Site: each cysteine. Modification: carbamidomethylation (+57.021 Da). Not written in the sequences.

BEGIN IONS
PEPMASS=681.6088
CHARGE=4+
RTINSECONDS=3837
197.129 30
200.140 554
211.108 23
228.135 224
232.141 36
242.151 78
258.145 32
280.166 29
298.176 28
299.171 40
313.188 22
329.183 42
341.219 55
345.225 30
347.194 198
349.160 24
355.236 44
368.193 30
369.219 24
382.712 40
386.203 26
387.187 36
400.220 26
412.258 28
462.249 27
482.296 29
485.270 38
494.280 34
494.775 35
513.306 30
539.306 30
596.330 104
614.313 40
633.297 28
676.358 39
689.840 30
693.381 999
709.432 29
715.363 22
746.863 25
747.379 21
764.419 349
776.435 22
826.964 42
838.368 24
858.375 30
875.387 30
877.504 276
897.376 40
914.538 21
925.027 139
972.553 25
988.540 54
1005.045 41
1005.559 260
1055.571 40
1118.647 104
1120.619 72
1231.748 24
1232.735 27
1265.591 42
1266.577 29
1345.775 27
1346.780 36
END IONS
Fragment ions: none made
Leading candidate: unknown
Observed mass: 2722.406 Da

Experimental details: Organism: Fusarium graminearum. Sample details: extract: stress granule-enriched fraction. Proteolysis: trypsin. Note that the instrument was Q Exactive.